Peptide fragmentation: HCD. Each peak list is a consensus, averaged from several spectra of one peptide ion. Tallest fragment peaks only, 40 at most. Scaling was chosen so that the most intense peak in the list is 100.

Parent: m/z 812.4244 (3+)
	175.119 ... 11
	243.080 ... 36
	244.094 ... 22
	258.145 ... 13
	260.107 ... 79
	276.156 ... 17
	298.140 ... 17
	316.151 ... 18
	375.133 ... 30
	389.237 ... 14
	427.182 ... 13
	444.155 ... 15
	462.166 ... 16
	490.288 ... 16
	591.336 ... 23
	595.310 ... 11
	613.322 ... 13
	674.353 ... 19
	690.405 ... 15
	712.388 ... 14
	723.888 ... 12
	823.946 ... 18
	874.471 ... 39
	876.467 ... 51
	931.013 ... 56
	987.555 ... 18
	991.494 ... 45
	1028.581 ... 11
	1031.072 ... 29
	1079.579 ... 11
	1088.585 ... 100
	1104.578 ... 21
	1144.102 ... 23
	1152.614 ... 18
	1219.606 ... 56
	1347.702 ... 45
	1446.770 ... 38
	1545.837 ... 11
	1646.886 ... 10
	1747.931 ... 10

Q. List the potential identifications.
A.
* MQDSILTTVVKDIDGEVTTLEK: secure

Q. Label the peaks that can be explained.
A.
y_2: 276.156
y_3: 389.237
y_4: 490.288
y_5: 591.336
y_6: 690.405
y_8: 876.467
y_9: 991.494
y_10: 1104.578
y_11: 1219.606
y_12: 1347.702
y_12++: 674.353
y_13: 1446.770
y_13++: 723.888
y_14: 1545.837
y_15: 1646.886
y_15++: 823.946
y_16: 1747.931
y_16++: 874.471
y_17++: 931.013
y_18++: 987.555
y_19++: 1031.072
y_21++: 1152.614
b_2: 260.107
b_3: 375.133
b_4: 462.166
y_2-H2O: 258.145
y_20-H2O++: 1079.579
y_21-NH3++: 1144.102
b_2-NH3: 243.080
b_4-H2O: 444.155
internal QD: 244.094
internal DSI-H2O: 298.140
internal DSI: 316.151

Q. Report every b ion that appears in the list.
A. b2, b3 and b4.